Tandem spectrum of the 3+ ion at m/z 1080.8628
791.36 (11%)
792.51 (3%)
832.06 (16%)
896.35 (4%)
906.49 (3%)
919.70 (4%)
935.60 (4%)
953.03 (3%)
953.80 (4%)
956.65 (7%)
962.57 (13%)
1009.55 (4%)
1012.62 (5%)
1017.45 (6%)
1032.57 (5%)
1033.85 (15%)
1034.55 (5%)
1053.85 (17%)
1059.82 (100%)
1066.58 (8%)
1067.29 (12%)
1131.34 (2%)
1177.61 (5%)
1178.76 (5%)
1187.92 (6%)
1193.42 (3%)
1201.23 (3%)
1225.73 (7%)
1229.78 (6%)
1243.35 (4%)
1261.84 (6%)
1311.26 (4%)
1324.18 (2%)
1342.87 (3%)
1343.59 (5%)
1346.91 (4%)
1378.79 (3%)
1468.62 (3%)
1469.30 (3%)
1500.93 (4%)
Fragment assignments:
y6	791.36
y6 isotope	792.51
y14(2+)	832.06
y7	906.49
y16(2+)	953.03
y24(3+) or b8-H2O	962.57
b17(2+)	1032.57
y26(3+)	1033.85
y18(2+)	1067.29
y19(2+)	1131.34
y10	1177.61
b21(2+)	1225.73
y21(2+)	1261.84
y23(2+)	1378.79
y25(2+)	1500.93
Leading candidate: (+26.02)-DVDEAYM(+15.99)NKVELESRLEGLTDEINFLR [0.75]
Observed mass: 3239.567 Da

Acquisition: Species of origin: Homo sapiens. The sample: strain: MCF-7; material: cells; extract: immunoprecipitate, in-gel trypsin digest. The peptides come from proteins digested with trypsin. Low-resolution MS/MS; allow 0.5 m/z on fragment masses.